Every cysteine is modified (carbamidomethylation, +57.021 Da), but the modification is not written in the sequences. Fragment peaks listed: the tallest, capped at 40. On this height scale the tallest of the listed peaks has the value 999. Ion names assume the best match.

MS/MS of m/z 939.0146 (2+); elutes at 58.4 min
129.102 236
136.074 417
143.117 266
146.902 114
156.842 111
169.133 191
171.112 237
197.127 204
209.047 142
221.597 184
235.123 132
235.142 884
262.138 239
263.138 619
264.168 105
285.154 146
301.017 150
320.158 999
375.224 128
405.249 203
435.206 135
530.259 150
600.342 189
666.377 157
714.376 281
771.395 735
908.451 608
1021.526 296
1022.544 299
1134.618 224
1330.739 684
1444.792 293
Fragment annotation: 262.14: y2 +DK, 375.22: y3 +I, 714.38: y7, 771.40: y8 +G, 908.45: y9 +H, 1021.53: y10 +I, 1134.62: y11 +I, 1330.74: y13 +PV, 1444.79: y14 +N, 263.14: b2 +YV, 320.16: b3 +G, 129.10: y1-18, 530.26: b5-17, 235.14: a2, 143.12: int. GI-28, 169.13: int. PV-28, 171.11: int. GI, 197.13: int. PV, 285.15: int. GIN, 136.07: immonium Y
Match: YVGINPVIIHGGGPQIDK
How sure: very strong
Theoretical neutral mass: 1876.0207 Da
Precursor error: -3.2 ppm
Share of listed intensity explained: 80%
Cleavages seen: 11 of 17
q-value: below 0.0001

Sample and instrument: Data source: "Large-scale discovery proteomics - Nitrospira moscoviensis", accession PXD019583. The sample was sourced from Nitrospira moscoviensis. Experimental condition: run type: fraction series; strain: M-1; genome: NZ_CP011801.1; material: cells; medium: NOB mineral salts medium with nitrite; setting: membrane bioreactor, steady state; extract: soluble protein fraction, high pH reversed-phase fractionated; fraction: high pH fraction 6. Protein cleavage by trypsin. The measurements were made on Q Exactive.